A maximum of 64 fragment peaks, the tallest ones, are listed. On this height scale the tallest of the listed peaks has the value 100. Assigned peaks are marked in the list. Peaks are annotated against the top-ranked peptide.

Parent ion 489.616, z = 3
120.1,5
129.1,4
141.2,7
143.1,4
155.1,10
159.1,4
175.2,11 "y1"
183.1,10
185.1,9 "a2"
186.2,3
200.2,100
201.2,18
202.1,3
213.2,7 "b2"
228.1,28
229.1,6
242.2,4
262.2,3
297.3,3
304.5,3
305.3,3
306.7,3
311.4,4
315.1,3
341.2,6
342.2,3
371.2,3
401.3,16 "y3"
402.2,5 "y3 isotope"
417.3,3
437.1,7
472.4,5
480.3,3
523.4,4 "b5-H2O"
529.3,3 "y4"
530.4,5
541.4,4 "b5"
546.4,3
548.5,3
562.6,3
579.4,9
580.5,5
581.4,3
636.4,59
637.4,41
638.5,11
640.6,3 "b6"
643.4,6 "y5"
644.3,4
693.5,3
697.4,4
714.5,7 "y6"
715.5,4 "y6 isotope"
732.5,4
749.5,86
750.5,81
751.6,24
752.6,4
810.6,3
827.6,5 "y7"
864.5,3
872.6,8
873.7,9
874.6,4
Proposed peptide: VIIQSVLANQPER
Match confidence: fairly high, 90%
PTMs: none; Molecular formula: C64H111N19O20; Share of listed intensity explained: 11%; Bond coverage: 8 of 12; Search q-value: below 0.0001; From protein: MaoC family domain-containing protein (TGME49_229140, A0A125YVZ4); Location: 243-255; Taxon: Toxoplasma gondii; Order taken from the database: V1-I2, I3-S5, P11-E12

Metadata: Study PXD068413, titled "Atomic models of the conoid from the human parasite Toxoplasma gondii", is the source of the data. Derived from Toxoplasma gondii. Digestion of the proteins employed trypsin. The spectra were recorded on Orbitrap Eclipse. Low-resolution MS/MS; allow 0.5 m/z on fragment masses.